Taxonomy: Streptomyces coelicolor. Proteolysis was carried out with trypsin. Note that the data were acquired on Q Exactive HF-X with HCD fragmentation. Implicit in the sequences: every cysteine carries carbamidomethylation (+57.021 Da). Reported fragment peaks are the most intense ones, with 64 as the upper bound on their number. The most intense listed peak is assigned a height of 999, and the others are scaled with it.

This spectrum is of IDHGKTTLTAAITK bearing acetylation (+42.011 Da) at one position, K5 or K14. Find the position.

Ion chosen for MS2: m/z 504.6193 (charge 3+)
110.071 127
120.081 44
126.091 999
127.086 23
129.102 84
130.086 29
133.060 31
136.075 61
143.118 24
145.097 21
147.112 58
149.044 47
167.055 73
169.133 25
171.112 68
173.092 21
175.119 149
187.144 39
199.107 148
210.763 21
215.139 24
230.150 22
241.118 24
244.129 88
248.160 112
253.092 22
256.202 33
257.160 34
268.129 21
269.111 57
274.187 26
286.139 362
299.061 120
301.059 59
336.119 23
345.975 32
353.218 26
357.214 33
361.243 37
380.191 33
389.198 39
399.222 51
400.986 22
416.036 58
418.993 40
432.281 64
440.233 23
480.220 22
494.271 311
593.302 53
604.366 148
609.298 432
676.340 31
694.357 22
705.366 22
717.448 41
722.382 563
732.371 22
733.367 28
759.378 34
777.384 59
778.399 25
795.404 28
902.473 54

When tested against y2 at 248.160, y4 at 432.281 and y6 at 604.366, the placement at K5 holds and the placement at K14 does not. IDHGK(+42.01)TTLTAAITK, modified at K5.

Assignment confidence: secure
Identified fragments:
126.091,immonium K(ac)-NH3
604.366,y6
110.071,immonium H
248.160,y2
129.102,y1-H2O
432.281,y4
777.384,b7-H2O
147.112,y1
593.302,b5
717.448,y7
389.198,b7-H2O²⁺
361.243,y3
676.340,b6-H2O
130.086,y1-NH3
795.404,b7
143.118,immonium K(ac)
230.150,y2-H2O